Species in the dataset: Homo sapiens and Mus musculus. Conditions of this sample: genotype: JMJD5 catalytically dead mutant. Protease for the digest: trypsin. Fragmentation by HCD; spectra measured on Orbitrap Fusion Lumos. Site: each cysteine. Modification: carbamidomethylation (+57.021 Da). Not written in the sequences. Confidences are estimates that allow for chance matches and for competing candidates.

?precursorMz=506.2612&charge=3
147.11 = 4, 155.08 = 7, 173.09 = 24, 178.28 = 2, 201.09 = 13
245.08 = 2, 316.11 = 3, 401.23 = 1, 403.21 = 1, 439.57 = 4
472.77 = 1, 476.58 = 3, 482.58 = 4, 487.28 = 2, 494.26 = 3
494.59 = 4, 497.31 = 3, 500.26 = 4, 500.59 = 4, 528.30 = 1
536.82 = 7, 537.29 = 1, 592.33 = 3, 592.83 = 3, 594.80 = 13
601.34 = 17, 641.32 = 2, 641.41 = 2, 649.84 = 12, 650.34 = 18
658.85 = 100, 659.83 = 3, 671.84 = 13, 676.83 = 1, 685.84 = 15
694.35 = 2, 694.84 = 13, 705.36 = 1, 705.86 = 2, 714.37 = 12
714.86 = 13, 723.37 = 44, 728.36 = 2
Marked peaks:
  147.11 y1
  173.09 a2
  201.09 b2
  245.08 ED internal
  316.11 b3
  401.23 y10(3+)
  439.57 y11(3+)
  482.58 y12(3+)
  487.28 y8(2+)
  500.26 precursor-H2O(3+)
  500.59 precursor-NH3(3+)
  528.30 y9-NH3(2+)
  536.82 y9(2+)
  592.33 y10-H2O(2+)
  592.83 y10-NH3(2+)
  601.34 y10(2+)
  641.32 b11-H2O(2+)
  649.84 y11-H2O(2+)
  650.34 y11-NH3(2+)
  658.85 y11(2+)
  676.83 b12-H2O(2+)
  685.84 b12(2+)
  714.37 y12-H2O(2+)
  714.86 y12-NH3(2+)
  723.37 y12(2+)
Candidates:
* AEDEVQRERVSAK, probability 0.99
PTMs: none; Formula: C61H105N21O24; Calculated mass: 1515.7641 Da; Bonds covered: 6 of 12; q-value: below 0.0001; Source protein: Heat shock 70 kDa protein 1A (HSPA1A, P0DMV8); Taxon: Homo sapiens; Stretches of unproven order: Q6-A12